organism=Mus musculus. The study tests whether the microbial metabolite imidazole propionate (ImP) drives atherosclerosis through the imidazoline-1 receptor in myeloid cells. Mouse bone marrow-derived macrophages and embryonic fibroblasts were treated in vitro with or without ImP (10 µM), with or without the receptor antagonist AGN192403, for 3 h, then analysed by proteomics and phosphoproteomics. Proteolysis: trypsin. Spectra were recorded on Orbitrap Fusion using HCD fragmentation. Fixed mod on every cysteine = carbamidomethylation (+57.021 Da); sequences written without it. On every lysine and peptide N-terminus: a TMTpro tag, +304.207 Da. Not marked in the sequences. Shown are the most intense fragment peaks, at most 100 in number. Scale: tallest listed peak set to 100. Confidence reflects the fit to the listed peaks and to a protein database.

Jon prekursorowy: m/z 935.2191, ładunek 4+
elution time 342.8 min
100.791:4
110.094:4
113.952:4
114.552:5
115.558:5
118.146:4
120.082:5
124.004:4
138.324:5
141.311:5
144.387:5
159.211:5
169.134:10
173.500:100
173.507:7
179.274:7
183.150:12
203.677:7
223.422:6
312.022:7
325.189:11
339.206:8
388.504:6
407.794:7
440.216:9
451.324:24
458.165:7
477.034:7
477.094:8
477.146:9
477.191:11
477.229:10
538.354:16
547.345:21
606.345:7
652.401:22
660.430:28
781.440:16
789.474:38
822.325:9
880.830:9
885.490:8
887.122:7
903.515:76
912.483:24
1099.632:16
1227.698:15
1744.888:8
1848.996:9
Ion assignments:
| m/z | ion |
|---|---|
| 451.324 | y1 |
| 538.354 | y2 |
| 652.401 | y3 |
| 781.440 | y4 |
| 912.483 | y5 |
| 547.345 | b2 |
| 660.430 | b3 |
| 789.474 | b4 |
| 903.515 | b5 |
| 1099.632 | b7 |
| 1227.698 | b8 |
| 325.189 | int PVQ |
| 339.206 | int QPI |
| 440.216 | int ENPV |
| 120.082 | Imm-F |
Top hit: ELLENPVQPINDMSYFGCLDSVMENSK
Estimated probability: 0.90
Mods: only the fixed ones
Chemical formula: C150[13C]14H259N35[15N]4O53S3
Precursor error: +5.1 ppm
From protein: Talin-1 (Tln1, P26039)
Protein positions: 1375-1401
Observed mass: 3736.847 Da
Stretches of unproven order: E1-L2, P6-V7, P9-V22